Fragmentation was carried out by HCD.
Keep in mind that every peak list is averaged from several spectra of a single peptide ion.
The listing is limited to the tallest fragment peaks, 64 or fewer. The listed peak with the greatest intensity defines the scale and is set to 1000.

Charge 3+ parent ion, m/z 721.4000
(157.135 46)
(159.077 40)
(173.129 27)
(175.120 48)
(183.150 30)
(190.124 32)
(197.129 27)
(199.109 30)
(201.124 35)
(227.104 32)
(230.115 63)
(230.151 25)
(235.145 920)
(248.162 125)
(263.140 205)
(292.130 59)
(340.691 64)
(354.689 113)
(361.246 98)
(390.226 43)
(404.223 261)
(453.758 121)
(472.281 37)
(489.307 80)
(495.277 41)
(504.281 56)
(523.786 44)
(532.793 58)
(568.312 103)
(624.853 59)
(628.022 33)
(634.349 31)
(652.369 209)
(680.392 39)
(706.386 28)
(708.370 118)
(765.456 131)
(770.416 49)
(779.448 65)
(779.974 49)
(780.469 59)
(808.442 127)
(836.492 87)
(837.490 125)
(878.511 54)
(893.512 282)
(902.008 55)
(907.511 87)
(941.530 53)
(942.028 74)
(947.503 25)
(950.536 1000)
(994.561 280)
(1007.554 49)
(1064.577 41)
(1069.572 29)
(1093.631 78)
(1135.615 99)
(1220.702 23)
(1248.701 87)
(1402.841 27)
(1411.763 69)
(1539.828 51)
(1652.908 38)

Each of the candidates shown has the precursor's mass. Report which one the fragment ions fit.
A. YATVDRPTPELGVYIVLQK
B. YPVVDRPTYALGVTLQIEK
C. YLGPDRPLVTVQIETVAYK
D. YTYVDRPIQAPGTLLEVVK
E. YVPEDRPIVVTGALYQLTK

YVPEDRPIVVTGALYQLTK, candidate E.

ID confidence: very high
Fragment matches: 159.08 is internal TG, 173.13 is internal VT-28, 197.13 is internal VP, 199.11 is internal PE-28, 201.12 is internal VT, 227.10 is internal PE, 230.12 is internal TGA, 230.15 is y2-18, 235.15 is a2, 248.16 is y2, 263.14 is b2, 292.13 is internal YQ, 361.25 is y3, 472.28 is y4-17, 489.31 is y4, 652.37 is y5, 708.37 is internal PEDRPI, 765.46 is y6, 779.97 is y14^2, 780.47 is y14^2 isotope, 836.49 is y7, 837.49 is y15^2, 893.51 is y8, 902.01 is y16^2, 941.53 is y17-18^2, 942.03 is y17-17^2, 950.54 is y17^2, 994.56 is y9, 1069.57 is b9, 1093.63 is y10, 1402.84 is y13